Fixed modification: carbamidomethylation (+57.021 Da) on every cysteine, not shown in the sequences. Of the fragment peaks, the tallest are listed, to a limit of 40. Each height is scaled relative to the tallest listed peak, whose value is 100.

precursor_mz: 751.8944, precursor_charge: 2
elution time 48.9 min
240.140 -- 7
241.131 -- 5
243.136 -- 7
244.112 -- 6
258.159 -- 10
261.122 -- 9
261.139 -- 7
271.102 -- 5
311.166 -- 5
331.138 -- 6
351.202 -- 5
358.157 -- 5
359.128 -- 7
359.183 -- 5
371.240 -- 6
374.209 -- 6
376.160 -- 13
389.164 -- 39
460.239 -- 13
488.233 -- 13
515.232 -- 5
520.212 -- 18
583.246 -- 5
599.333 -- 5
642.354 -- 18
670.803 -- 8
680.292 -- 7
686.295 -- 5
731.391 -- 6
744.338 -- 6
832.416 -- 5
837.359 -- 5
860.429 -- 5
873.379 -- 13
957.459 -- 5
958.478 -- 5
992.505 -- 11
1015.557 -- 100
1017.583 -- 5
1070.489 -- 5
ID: MAWVPYIPLEQR
Est. probability: 0.90
Modified residues: none; Chemical formula: C71H107N17O17S; Calculated monoisotopic mass: 1501.7752 Da; Intensity explained: 48%; Cleavages seen: 4 of 11; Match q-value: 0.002; Precursor neutral mass: 1501.774 Da; Order not fixed by the main ion series: M1-W3, P5-I7, L9-R12
Fragment assignments:
240.140 -- 7 n/a
241.131 -- 5 n/a
243.136 -- 7 n/a
244.112 -- 6 n/a
258.159 -- 10 n/a
261.122 -- 9 int(PY)
261.139 -- 7 n/a
271.102 -- 5 n/a
311.166 -- 5 n/a
331.138 -- 6 n/a
351.202 -- 5 n/a
358.157 -- 5 n/a
359.128 -- 7 n/a
359.183 -- 5 n/a
371.240 -- 6 n/a
374.209 -- 6 int(PYI)
376.160 -- 13 n/a
389.164 -- 39 b3
460.239 -- 13 a4
488.233 -- 13 b4
515.232 -- 5 n/a
520.212 -- 18 n/a
583.246 -- 5 n/a
599.333 -- 5 n/a
642.354 -- 18 y5
670.803 -- 8 n/a
680.292 -- 7 n/a
686.295 -- 5 n/a
731.391 -- 6 n/a
744.338 -- 6 n/a
832.416 -- 5 n/a
837.359 -- 5 n/a
860.429 -- 5 n/a
873.379 -- 13 n/a
957.459 -- 5 n/a
958.478 -- 5 b8
992.505 -- 11 n/a
1015.557 -- 100 y8
1017.583 -- 5 n/a
1070.489 -- 5 n/a

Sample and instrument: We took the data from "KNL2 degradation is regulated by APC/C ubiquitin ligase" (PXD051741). Species: Arabidopsis thaliana. Conditions of this sample: extract: IgG bead affinity purification, in-gel tryptic digest. Proteins were digested with trypsin. Instrument = maXis.